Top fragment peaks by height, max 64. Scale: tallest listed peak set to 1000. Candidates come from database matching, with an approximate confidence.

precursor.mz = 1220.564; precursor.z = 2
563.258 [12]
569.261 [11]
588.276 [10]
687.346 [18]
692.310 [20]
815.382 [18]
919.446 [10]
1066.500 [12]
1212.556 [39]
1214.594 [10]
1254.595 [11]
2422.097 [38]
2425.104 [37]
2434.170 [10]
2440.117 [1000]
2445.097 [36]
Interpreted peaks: 563.258 y(5), 569.261 b(6)-H2O, 692.310 y(6), 815.382 b(8), 919.446 y(8), 1066.500 y(9), 2440.117 p
Candidate: VGTEEAVENC[Carbamidomethyl]VSVFNIESDDVK
P(correct): 60%
Close rivals: none
Precursor neutral mass: 2439.113 Da

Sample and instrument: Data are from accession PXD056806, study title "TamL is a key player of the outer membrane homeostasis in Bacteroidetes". The sample analysed here came from Flavobacterium johnsoniae. Sample conditions: medium: CYE medium. Proteins were proteolysed with trypsin. Note that the instrument was timsTOF Pro.